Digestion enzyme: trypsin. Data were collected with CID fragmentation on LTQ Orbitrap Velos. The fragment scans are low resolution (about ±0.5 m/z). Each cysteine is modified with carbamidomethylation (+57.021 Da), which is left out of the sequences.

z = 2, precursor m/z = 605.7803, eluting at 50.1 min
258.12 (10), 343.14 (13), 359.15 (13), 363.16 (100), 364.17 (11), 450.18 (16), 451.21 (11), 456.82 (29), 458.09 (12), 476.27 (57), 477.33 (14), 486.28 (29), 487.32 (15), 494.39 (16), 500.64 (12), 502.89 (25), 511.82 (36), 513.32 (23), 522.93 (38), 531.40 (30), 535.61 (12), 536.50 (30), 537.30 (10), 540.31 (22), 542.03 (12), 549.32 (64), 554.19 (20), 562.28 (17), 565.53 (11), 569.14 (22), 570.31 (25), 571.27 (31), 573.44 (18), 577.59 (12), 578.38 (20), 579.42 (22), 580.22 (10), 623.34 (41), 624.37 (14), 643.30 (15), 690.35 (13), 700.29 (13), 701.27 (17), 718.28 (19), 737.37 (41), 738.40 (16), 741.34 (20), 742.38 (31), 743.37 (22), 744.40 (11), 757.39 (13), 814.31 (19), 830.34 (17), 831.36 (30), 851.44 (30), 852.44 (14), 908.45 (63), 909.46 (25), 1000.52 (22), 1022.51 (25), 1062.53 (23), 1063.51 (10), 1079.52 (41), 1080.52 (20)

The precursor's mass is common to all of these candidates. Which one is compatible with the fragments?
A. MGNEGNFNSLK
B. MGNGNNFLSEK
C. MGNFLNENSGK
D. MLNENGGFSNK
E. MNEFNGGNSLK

Choice B (MGNGNNFLSEK). Per candidate, the matched b and y ions number 5 for A, 10 for B, 6 for C, 4 for D and 2 for E.

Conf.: near certain, 99%
Ions assigned:
ion	m/z
y3+	363.16
y4+	476.27
y5+	623.34
y6+	737.37
y7+	851.44
y8+	908.45
y9+	1022.51
y9++	511.82
y10+	1079.52
y10++	540.31
y2-H2O+	258.12
y10-NH3+	1062.53
b4-NH3+	343.14
b7-NH3+	718.28
b8-H2O+	830.34
b8-NH3+	831.36
y3+ isotope	364.17
y4+ isotope	477.33
y5+ isotope	624.37
y6+ isotope	738.40
y7+ isotope	852.44
y8+ isotope	909.46
y10-NH3+ isotope	1063.51
y10+ isotope	1080.52